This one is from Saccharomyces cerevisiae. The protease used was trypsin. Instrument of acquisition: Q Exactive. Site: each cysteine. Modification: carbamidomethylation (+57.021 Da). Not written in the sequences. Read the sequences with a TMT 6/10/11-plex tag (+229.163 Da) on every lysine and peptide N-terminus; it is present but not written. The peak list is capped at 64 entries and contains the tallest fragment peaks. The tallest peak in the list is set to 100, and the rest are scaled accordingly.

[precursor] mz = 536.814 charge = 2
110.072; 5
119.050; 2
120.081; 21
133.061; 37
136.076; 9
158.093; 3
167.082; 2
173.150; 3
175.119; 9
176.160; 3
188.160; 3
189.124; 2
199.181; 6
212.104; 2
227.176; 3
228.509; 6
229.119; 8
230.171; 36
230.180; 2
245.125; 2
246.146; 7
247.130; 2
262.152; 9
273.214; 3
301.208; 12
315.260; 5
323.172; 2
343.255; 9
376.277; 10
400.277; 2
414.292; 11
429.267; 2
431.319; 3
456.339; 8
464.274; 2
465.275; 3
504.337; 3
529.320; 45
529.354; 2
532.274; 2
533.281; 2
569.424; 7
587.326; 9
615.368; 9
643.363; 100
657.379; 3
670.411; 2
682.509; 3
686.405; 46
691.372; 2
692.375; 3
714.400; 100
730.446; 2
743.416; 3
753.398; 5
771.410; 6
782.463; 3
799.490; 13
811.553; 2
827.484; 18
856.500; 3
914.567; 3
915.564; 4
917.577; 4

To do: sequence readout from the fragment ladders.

Precursor m/z 536.814 at 2+ works out to 1071.613 Da neutral mass.

b fragments, read from the N-terminus, starting with one proton (1.007):
b1 301.208: +300.201 = A with the terminal +229.16
b2 414.292: +113.084 = L/I
b3 529.320: +115.028 = D
b4 643.363: +114.043 = N
b5 714.400: +71.037 = A
b6 827.484: +113.084 = L/I
The gap from the last b ion to the whole peptide (MH+, less water) is 227.13, which corresponds to a gap, perhaps A + R, or L/I + N, or Q + V

The steps fix ALDNAL(227.13 Da), where a mass stands for residues that they leave open. I and L are not distinguished.

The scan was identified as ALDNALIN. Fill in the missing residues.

IN weighs 227.127, for the gap of 227.13.
Peptide mass: 1071.613 Da (calculated).

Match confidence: confident
Explained peaks:
133.06: y1
199.18: int LI-28
227.18: int LI
229.12: y2-17
230.17: whole tag
246.15: y2
273.21: a1
301.21: b1
414.29: b2
529.32: b3
615.37: a4
643.36: b4
686.41: a5
714.40: b5
799.49: a6
827.48: b6